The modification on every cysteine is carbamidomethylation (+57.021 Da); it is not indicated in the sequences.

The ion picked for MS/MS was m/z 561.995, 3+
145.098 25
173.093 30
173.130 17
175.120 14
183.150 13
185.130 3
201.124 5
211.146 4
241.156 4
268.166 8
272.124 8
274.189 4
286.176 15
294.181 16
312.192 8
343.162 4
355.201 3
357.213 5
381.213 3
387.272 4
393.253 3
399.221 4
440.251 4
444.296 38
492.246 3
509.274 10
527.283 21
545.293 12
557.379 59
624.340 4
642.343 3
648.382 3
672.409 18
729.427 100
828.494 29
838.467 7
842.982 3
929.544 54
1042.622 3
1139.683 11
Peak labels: 145.098 -> a2+; 173.093 -> b2+; 173.130 -> internal TV-CO; 175.120 -> y1+; 183.150 -> internal PI-CO; 185.130 -> internal AL; 201.124 -> internal TV; 211.146 -> internal PI; 268.166 -> b3-H2O+; 272.124 -> internal VGD; 274.189 -> y2+; 286.176 -> b3+; 294.181 -> internal PIT-H2O; 312.192 -> internal PIT; 343.162 -> internal GDLG; 357.213 -> b4+; 387.272 -> y3+; 440.251 -> b5-H2O+; 444.296 -> y4+; 527.283 -> b6-H2O+; 545.293 -> b6+; 557.379 -> y5+; 624.340 -> b7-H2O+; 642.343 -> b7+; 672.409 -> y6+; 729.427 -> y7+; 828.494 -> y8+; 838.467 -> b9-H2O+; 929.544 -> y9+; 1042.622 -> y10+; 1139.683 -> y11+
Best candidate: TALATSPITVGDLGIVR
Conf.: 99%
Calculated mass: 1682.9567 Da
From protein: Probable splicing factor YJU2B (YJU2B, P13994)
Residues: 281-297
Precursor neutral mass: 1682.963 Da
Order not fixed by the main ion series: T1-A2, T5-S6

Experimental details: The sample comes from Homo sapiens. Enzyme: trypsin. Note that fragmentation was by HCD.